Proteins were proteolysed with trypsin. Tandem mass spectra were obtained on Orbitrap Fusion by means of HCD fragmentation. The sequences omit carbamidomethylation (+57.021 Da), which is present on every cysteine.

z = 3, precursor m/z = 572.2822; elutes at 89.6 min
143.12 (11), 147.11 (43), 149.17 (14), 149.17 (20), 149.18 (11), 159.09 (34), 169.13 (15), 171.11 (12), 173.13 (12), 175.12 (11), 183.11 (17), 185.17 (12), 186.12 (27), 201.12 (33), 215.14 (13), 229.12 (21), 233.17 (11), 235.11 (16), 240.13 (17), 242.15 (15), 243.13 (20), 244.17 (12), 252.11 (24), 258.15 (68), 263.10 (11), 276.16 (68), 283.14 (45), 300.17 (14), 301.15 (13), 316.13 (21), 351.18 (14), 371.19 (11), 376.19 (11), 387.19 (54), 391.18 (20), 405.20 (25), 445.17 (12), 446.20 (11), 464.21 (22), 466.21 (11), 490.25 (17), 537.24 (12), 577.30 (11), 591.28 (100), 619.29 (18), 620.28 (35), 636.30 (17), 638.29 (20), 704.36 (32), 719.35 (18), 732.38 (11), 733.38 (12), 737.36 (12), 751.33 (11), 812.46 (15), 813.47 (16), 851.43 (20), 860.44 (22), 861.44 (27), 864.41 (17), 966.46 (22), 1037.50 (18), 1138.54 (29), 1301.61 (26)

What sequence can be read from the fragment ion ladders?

The neutral mass calculated from the precursor m/z 572.2822 and charge 3+ is 1713.825 Da.

Beginning at water plus a proton (19.018), read the y ions from the C-terminus:
y1 147.11: +128.09 = K
y2 276.16: +129.05 = E
y3 405.20: +129.04 = E
y4 591.28: +186.08 = W
y5 704.36: +113.08 = L/I
y6 851.43: +147.07 = F
y7 966.46: +115.03 = D
y8 1037.50: +71.04 = A
y9 1138.54: +101.04 = T
y10 1301.61: +163.07 = Y
Spacing between the final y ion and MH+: 413.22 = an unresolved gap

Beginning at a proton (1.007), read the b ions from the N-terminus:
b2 229.12: +228.11 = perhaps D + L/I, or E + V, or M + P (order unknown)
b ion 577.30: +348.18 = an unresolved gap
b ion 864.41: +287.11 = perhaps T + W (order unknown)

b 229.12 plus y 1301.61 differs from the neutral mass plus two protons by 185.11 = perhaps G + K (order unknown)

From these steps alone: (228.11 Da)(185.11 Da)YTADFLWEEK. Mass does not tell L from I, so L stands for either.

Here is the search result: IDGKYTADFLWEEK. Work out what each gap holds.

The gap of 228.11 is ID, calculated 228.111.
The gap of 185.11 is GK, calculated 185.116.
Total: 1713.825 Da calculated, 1713.825 Da from the precursor.

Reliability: confident
Annotation:
  591.28 y_4
  276.16 y_2
  258.15 a_3
  387.19 y_3-H2O
  147.11 y_1
  159.09 imm(W)
  201.12 a_2
  704.36 y_5
  1138.54 y_9
  186.12 internal GK
  1301.61 y_10
  405.20 y_3
  966.46 y_7
  464.21 internal DGKY
  229.12 b_2
  316.13 internal WE
  851.43 y_6
  1037.50 y_8
  864.41 b_8
  235.11 internal DF-CO
  300.17 internal LW
  301.15 internal DGK
  445.17 internal WEE
  263.10 internal DF
  577.30 b_5
  376.19 internal DFL